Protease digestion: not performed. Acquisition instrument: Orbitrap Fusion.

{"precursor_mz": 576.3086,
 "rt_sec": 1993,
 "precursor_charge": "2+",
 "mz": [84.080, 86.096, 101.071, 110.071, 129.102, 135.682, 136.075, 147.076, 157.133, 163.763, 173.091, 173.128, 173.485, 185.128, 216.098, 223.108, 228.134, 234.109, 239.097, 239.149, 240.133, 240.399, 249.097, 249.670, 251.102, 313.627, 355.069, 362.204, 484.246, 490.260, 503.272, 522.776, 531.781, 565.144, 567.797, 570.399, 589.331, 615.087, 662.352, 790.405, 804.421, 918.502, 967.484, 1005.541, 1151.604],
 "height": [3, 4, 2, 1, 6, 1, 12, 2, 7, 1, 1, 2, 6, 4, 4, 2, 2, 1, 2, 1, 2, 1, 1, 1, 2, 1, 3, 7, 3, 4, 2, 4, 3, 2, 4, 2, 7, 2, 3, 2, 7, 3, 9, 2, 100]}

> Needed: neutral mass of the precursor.
Result 1150.603 Da; calc: (m/z − 1.00728) × 2.

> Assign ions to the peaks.
y2+: 147.08
y3+: 234.11
y4+: 362.20
y5+: 490.26
y6+: 589.33
y8+: 804.42
y9+: 967.48
y9++: 484.25
b2+: 185.13
b6+: 662.35
b7+: 790.41
b8+: 918.50
b9+: 1005.54
b9++: 503.27
b10++: 531.78
y3-H2O+: 216.10
b10-H2O++: 522.78
a2+: 157.13
precursor-NH3++: 567.80
precursor+: 1151.60
imm. K-NH3: 84.08
imm. L/I: 86.10
imm. Q: 101.07
imm. Y: 136.08

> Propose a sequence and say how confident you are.
1. ALYSQVQKSGA (confidence 0.99)